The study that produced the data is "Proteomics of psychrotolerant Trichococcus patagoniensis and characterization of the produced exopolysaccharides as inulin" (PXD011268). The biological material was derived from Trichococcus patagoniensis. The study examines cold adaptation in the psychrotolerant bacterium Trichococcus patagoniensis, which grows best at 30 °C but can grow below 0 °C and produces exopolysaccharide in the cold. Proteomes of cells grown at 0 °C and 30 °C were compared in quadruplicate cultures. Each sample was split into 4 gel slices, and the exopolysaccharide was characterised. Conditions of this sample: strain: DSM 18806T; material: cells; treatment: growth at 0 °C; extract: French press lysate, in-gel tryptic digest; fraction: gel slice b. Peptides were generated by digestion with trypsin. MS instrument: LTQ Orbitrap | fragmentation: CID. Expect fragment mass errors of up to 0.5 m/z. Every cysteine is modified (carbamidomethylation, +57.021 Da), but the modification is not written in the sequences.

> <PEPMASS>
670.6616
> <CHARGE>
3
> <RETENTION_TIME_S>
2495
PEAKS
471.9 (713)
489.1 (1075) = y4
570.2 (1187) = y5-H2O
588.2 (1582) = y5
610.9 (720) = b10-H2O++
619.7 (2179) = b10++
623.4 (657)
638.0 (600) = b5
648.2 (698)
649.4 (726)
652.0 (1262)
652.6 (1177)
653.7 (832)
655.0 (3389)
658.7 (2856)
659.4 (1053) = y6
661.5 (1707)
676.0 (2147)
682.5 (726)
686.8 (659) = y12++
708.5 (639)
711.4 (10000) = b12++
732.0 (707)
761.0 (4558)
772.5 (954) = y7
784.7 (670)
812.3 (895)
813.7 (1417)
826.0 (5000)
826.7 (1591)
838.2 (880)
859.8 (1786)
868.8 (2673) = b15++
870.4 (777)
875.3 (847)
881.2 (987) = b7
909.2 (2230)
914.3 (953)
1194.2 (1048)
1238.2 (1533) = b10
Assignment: M[Oxidation]QNTFDQIDELAVNTVR 90%
Modified residues: oxidation on M1
Monoisotopic mass: 2008.9524 Da
Explained intensity: 38%
Backbone bonds with an ion: 7 of 16
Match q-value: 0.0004
Taxon: Trichococcus patagoniensis